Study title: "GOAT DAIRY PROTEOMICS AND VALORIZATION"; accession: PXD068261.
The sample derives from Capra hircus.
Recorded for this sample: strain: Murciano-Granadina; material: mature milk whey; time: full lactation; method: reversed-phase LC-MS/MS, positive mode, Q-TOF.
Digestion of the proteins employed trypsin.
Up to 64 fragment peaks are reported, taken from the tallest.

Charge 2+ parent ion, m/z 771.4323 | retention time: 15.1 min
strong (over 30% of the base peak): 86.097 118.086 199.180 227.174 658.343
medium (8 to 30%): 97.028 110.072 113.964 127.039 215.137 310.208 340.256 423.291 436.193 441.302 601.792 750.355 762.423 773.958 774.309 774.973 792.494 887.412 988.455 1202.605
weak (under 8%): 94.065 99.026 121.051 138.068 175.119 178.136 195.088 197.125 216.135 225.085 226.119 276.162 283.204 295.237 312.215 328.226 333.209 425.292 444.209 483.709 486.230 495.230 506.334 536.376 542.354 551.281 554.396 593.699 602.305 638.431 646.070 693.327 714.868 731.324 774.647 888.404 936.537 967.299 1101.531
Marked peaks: 175.119: y1, 276.162: y2, 436.193: y3, 693.327: y6, 750.355: y7, 887.412: y8, 444.209: y8++, 988.455: y9, 1101.531: y10, 551.281: y10++, 1202.605: y11, 601.792: y11++, 658.343: y12++, 714.868: y13++, 227.174: b2, 340.256: b3, 441.302: b4, 554.396: b5, 792.494: b7, 936.537: b9, 486.230: y9-NH3++, 423.291: b4-H2O, 536.376: b5-H2O, 199.180: a2, 762.423: precursor-H2O++, 195.088: int HG, 215.137: int LT, 86.097: imm L/I, 110.072: imm H
Proposed sequence: LILTLTHGSAVC[+57.0215]TR
Assignment confidence: near certain
Theoretical neutral mass: 1540.8395 Da
Error: +6.8 ppm
Share of listed intensity explained: 66%
Cleavages seen: 12 of 13
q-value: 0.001
Residues whose order the peaks leave open: A10-V11